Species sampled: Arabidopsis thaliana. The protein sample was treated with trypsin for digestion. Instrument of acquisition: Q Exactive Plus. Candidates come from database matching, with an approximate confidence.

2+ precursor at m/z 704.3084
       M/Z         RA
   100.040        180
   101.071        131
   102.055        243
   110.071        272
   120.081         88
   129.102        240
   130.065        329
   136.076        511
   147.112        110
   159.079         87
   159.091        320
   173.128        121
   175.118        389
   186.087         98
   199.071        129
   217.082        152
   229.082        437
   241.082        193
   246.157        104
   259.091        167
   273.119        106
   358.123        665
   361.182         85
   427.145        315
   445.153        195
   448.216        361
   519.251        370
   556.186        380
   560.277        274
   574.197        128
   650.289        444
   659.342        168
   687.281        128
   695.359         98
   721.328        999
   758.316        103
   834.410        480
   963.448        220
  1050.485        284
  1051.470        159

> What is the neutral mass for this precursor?
In daltons, 1406.602, from (m/z − 1.00728) × 2.

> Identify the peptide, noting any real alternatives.
[Acetyl]-GEESEIAMASADR
Probability correct: 0.99

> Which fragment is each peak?
100.040 b1; 102.055 immonium E; 175.118 y1; 199.071 internal-ES-H2O; 217.082 internal-ES; 229.082 b2; 241.082 internal-EE-H2O; 259.091 internal-EE; 273.119 y2-NH3; 358.123 b3; 361.182 y3; 427.145 b4-H2O; 445.153 b4; 448.216 y4; 519.251 y5; 556.186 b5-H2O; 574.197 b5; 650.289 y6; 687.281 b6; 721.328 y7; 758.316 b7; 834.410 y8; 963.448 y9; 1050.485 y10

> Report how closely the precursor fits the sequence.
A theoretical m/z of 704.3065 puts the error at +2.7 ppm.

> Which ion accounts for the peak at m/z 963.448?
At m/z 963.448: y9, corresponding to the last 9 residues (EIAMASADR), charge 1+.

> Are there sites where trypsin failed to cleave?
There are none.

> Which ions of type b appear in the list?
b1, b2, b3, b4, b5, b6 and b7.